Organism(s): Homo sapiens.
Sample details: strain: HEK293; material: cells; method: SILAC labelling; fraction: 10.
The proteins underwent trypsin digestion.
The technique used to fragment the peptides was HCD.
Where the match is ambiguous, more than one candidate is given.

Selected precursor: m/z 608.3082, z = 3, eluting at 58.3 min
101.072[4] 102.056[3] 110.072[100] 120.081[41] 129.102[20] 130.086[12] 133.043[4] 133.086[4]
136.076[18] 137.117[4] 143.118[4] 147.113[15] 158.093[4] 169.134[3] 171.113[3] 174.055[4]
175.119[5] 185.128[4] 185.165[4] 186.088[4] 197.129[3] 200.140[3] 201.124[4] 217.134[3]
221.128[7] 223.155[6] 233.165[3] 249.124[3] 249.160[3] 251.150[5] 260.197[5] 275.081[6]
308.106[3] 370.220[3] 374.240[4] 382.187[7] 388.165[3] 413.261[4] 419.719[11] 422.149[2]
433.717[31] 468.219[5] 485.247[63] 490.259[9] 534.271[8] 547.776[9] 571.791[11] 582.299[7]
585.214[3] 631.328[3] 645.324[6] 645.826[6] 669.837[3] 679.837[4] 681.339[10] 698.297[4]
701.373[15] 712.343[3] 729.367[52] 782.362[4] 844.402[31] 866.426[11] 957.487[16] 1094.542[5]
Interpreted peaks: y1+ +K = 147.113, y2+ +L = 260.197, y3+ +N = 374.240, y4+ +C[Carbamidomethyl] = 534.271, y5+ +F = 681.339, y6+ +Y = 844.402, y7+ +I = 957.487, y8+ +H = 1094.542, y8++ = 547.776, y10++ +PF = 669.837, b3+ +RNV = 370.220, b4+ +D = 485.247, b5+ +P = 582.299, b6+ +F = 729.367, b7+ +H = 866.426, b7++ = 433.717, b8++ +I = 490.259, b9++ +Y = 571.791, b10++ +F = 645.324, b12++ +C[Carbamidomethyl]N = 782.362, y1-H2O+ = 129.102, y1-NH3+ = 130.086, b4-NH3+ = 468.219, b6-NH3+ = 712.343, a6+ = 701.373, int HI-CO = 223.155, int HI = 251.150, int C[Carbamidomethyl]N = 275.081, int FC[Carbamidomethyl] = 308.106, int PFH = 382.187, int C[Carbamidomethyl]NL = 388.165, int FC[Carbamidomethyl]N = 422.149, int YFC[Carbamidomethyl]N = 585.214, immonium H = 110.072, immonium F = 120.081, immonium C(cam) = 133.043, immonium Y = 136.076, b10++ isotope = 645.826
Possible identities:
* RNVDPFHIYFC[Carbamidomethyl]NLK, probability 99%
PTMs: carbamidomethylation on C11
Chemical formula: C84H123N23O21S
Error: +2.4 ppm
Bond coverage: 11 of 13
Protein match: tRNA methyltransferase 10 homolog C (TRMT10C, Q7L0Y3)
Position in protein: 236-249
Measured neutral mass: 1821.903 Da
Residues whose order the peaks leave open: R1-V3